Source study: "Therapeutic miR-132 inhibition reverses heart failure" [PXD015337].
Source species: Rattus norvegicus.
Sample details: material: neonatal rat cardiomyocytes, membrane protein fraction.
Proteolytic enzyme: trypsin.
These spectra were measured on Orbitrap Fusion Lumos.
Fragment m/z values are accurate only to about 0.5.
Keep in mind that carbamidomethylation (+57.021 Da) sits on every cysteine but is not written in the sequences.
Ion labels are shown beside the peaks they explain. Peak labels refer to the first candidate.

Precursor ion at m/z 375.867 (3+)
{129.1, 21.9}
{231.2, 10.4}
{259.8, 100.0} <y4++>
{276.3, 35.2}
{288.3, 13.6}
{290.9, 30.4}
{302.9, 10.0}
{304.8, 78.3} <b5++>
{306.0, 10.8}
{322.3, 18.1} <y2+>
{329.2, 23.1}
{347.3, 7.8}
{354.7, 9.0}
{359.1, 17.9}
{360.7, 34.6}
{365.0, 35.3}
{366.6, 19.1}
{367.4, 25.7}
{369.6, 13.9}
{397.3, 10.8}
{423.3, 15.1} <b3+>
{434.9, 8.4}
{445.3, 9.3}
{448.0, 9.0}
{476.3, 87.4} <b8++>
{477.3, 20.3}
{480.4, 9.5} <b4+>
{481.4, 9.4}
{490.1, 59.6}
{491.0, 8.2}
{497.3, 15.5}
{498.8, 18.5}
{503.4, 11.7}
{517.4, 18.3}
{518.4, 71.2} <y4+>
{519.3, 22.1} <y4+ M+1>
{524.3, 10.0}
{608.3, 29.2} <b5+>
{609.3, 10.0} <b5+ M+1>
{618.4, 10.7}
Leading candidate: KMYGQPVFR
Confidence: 0.99
Mods: none | Molecular formula: C52H80N14O12S | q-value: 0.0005 | Order taken from the database: K1-Y3, P6-V7